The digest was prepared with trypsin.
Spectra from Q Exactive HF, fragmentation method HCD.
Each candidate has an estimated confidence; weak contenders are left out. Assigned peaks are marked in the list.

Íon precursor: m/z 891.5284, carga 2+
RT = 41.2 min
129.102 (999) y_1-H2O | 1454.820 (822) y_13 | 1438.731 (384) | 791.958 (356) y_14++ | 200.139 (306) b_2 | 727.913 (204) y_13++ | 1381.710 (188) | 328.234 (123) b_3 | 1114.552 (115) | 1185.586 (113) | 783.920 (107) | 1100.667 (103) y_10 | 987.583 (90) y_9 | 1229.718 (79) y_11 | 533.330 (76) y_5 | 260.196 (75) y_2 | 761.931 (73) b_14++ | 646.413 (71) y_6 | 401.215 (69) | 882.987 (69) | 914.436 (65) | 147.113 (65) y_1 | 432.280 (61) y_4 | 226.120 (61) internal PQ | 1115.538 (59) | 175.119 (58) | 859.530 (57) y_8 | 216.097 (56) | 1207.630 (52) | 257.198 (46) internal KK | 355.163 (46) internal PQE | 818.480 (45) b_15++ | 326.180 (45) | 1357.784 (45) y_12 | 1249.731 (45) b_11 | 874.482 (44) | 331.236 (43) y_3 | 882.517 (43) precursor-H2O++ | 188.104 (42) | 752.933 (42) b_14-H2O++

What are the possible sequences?
AKKPQELQNVLTTALK (prob. 0.99)
Apparently also in the isolation window: NTKGPVASIYYQGLDR, charge 2, m/z 891.46; its peaks: 175.119: y_1, 216.097: b_2, 401.215: b_4, 914.436: y_7, 1114.552: y_9, 1185.586: y_10, 1381.710: y_12, 1438.731: y_13